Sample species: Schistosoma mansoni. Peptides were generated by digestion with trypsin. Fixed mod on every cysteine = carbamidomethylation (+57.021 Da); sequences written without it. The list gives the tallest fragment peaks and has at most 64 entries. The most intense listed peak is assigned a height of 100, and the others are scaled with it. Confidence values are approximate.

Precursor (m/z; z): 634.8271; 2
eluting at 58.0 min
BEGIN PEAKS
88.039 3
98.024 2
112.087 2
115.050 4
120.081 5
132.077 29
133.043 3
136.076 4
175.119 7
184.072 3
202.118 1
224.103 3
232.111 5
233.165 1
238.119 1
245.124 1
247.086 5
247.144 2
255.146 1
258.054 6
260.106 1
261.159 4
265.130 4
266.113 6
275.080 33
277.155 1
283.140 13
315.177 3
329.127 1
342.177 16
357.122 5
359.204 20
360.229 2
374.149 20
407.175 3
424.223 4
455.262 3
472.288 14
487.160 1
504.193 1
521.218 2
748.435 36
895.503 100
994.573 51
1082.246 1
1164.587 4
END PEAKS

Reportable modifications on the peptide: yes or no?
Nope.

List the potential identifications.
NCVFLYLPSR
How sure: near certain, 99%

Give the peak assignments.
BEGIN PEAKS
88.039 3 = ?
98.024 2 = ?
112.087 2 = R-NH3 immonium
115.050 4 = ?
120.081 5 = F immonium
132.077 29 = ?
133.043 3 = C(cam) immonium
136.076 4 = Y immonium
175.119 7 = y(1)
184.072 3 = ?
202.118 1 = ?
224.103 3 = ?
232.111 5 = int(CV-CO)
233.165 1 = int(FL-CO)
238.119 1 = ?
245.124 1 = y(2)-NH3
247.086 5 = a(2)
247.144 2 = int(VF)
255.146 1 = ?
258.054 6 = b(2)-NH3
260.106 1 = int(CV)
261.159 4 = int(FL)
265.130 4 = ?
266.113 6 = ?
275.080 33 = b(2)
277.155 1 = int(LY)
283.140 13 = ?
315.177 3 = ?
329.127 1 = ?
342.177 16 = y(3)-NH3
357.122 5 = b(3)-NH3
359.204 20 = y(3)
360.229 2 = int(VFL)
374.149 20 = b(3)
407.175 3 = int(CVF)
424.223 4 = int(FLY)
455.262 3 = y(4)-NH3
472.288 14 = y(4)
487.160 1 = ?
504.193 1 = b(4)-NH3
521.218 2 = b(4)
748.435 36 = y(6)
895.503 100 = y(7)
994.573 51 = y(8)
1082.246 1 = ?
1164.587 4 = ?
END PEAKS

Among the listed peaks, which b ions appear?
b2, b3 and b4.

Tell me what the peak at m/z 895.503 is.
The ion at m/z 895.503 is y(7), corresponding to the last 7 residues (FLYLPSR), charge 1+.

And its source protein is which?
1,4-alpha-glucan branching enzyme (A0A3Q0KJC9), residues 667 to 676; number of other genes with the same peptide: 1.

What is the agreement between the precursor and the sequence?
The calculated m/z equals 634.8264; accordingly, the error equals +1.0 ppm.